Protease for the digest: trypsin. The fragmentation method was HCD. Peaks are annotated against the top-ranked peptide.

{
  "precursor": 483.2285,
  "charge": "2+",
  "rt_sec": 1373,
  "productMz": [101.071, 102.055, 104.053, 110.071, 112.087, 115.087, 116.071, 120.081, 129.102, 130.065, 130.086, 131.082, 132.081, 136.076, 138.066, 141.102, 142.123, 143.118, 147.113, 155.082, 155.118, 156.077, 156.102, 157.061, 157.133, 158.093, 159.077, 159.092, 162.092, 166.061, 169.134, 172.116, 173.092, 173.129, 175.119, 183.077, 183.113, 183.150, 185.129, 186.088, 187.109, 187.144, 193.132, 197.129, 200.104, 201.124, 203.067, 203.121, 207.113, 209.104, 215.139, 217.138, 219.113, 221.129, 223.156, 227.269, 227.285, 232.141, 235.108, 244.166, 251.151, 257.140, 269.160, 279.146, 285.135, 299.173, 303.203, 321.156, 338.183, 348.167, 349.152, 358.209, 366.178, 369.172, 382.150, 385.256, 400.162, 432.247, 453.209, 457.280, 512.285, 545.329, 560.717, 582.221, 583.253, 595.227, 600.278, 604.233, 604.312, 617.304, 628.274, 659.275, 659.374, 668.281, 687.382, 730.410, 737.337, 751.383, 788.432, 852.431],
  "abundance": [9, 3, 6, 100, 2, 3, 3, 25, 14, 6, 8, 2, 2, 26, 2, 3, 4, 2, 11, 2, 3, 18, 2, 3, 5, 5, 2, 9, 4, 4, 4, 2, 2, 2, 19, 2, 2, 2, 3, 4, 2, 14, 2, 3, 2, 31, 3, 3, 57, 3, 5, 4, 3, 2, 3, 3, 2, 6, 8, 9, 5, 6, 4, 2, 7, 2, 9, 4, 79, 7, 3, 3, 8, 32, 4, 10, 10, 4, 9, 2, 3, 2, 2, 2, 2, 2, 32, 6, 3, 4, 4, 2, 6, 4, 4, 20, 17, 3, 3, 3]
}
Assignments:
mz,ion
110.071,Imm-H
338.183,y2
369.172,y5^2
600.278,y4
201.124,a2
136.076,Imm-Y
120.081,Imm-F
175.119,y1
737.337,y5
400.162,internal-HFD
453.209,y3
366.178,b3
285.135,internal-HF
348.167,b3-H2O
257.140,internal-HF-CO
158.093,y1-NH3
251.151,internal-IH
321.156,y2-NH3
628.274,b5
223.156,internal-IH-CO
112.087,Imm-R-NH3
583.253,y4-NH3
Shortlist:
- DIHFDYR (confidence 0.98)
Formula: C44H60N12O13 | Precursor mass error: +2.2 ppm | Matched intensity: 52% | Neutral mass: 964.442 Da | Order taken from the database: D1-I2